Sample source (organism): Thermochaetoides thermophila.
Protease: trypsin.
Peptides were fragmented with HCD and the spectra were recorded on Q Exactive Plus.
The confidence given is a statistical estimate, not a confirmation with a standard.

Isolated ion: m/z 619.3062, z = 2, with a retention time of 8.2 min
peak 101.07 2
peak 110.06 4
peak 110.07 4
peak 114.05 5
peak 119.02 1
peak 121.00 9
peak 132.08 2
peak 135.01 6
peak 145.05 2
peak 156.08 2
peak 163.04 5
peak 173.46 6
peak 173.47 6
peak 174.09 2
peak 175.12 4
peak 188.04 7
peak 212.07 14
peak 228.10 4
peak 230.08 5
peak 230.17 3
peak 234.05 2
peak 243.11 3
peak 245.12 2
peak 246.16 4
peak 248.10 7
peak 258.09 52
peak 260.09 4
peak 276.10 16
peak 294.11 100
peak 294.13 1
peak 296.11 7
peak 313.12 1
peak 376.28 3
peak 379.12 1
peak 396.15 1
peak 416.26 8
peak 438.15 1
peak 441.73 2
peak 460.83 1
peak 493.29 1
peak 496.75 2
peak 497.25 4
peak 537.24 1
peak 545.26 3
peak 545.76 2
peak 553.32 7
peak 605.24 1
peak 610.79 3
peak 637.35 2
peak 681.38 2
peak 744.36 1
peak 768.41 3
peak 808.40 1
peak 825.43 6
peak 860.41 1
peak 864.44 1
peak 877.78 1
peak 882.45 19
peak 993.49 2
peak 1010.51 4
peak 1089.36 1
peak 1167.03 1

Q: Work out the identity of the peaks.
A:
- 175.12: y1 +R
- 246.16: y2 +A
- 416.26: y4 +GI
- 553.32: y5 +H
- 681.38: y6 +Q
- 768.41: y7 +S
- 825.43: y8 +G
- 882.45: y9 +G
- 441.73: y9^2
- 1010.51: y10 +Q
- 114.05: b1 +(ac)-A
- 228.10: b2 +N
- 864.44: y9-H2O
- 993.49: y10-NH3
- 496.75: y10-H2O^2
- 497.25: y10-NH3^2
- 396.15: b4-NH3
- 610.79: p-NH3^2
- 243.11: int. QGG
- 101.07: Q immonium
- 110.07: H immonium

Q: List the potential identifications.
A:
#1 (ac)-ANQGGSQHGIAR [very strong]

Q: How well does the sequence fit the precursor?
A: Calculation gives m/z 619.3052, hence an error of +1.5 ppm.